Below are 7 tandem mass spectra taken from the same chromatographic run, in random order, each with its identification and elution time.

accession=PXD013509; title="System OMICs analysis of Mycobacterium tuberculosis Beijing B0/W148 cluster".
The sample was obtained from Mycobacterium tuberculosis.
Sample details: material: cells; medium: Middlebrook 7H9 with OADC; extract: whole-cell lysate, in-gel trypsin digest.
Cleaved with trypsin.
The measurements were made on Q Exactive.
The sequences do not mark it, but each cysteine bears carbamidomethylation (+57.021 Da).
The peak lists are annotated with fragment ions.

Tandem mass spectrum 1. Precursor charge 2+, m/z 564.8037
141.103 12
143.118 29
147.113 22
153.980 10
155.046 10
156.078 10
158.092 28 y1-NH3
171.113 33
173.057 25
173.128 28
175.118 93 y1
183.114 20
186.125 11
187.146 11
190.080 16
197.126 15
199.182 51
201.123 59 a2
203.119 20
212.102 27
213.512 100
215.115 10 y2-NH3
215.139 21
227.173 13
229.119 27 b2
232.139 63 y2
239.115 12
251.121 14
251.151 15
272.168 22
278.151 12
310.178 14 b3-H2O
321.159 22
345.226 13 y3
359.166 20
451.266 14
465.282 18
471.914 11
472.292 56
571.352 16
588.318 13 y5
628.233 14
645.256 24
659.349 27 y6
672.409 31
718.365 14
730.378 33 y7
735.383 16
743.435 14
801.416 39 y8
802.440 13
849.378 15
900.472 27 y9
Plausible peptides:
1. EVVAAANELGR [99%]
tR = 27.7 min

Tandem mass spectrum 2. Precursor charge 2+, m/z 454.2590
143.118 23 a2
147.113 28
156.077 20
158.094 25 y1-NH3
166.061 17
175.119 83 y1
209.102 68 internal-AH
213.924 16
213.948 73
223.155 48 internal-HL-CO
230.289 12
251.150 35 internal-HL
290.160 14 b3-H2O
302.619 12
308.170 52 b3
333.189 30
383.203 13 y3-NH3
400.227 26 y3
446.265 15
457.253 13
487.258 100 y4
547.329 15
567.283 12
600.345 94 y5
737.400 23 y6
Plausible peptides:
1. VAHLSPQR [99%]
tR = 14.6 min

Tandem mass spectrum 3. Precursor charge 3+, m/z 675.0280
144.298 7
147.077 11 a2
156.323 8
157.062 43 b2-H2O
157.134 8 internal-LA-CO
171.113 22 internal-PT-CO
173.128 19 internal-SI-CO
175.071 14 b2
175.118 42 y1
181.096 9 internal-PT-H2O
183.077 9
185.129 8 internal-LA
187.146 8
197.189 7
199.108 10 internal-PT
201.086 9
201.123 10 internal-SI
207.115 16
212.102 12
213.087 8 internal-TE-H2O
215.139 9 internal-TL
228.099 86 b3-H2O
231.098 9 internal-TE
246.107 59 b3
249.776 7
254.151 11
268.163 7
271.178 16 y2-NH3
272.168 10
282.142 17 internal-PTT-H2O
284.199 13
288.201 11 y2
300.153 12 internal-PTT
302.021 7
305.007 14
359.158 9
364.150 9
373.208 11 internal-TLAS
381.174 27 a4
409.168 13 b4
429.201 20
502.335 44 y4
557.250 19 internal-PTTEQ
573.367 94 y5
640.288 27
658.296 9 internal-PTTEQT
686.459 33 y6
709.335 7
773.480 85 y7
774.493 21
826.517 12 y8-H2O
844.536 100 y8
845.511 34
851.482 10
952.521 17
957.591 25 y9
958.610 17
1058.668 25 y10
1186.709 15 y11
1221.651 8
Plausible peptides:
1. SSAYPTTEQTLASIATLLR [99%]
tR = 76.0 min

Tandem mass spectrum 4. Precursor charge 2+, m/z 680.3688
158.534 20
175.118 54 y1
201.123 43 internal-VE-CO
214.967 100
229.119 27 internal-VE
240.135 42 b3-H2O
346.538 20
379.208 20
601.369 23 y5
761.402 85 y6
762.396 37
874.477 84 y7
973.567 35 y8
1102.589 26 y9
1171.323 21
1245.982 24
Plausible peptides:
1. ASVEVICAELLR [99%]
tR = 63.3 min

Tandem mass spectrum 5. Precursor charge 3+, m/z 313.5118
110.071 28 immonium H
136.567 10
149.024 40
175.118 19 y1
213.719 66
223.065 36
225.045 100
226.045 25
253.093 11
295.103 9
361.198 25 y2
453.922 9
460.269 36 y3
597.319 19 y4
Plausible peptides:
1. ILDHVWR [99%]
tR = 30.1 min

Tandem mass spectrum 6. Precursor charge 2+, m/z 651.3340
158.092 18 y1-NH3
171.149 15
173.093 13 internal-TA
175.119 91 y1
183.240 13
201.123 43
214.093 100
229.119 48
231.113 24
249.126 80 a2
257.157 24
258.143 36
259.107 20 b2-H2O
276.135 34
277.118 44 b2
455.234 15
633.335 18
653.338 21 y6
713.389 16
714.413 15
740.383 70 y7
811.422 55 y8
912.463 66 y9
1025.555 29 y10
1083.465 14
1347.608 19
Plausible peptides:
1. EFLTASNGAVHR [99%]
tR = 24.5 min

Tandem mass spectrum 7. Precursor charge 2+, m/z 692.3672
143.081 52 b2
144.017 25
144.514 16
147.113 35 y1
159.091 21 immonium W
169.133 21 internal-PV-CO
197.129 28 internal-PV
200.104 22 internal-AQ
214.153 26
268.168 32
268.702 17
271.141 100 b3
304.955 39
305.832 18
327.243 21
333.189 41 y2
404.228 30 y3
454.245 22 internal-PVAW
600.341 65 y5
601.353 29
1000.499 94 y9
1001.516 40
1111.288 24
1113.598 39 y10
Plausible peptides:
1. AAQLGDDLPVAWK [99%]
tR = 59.6 min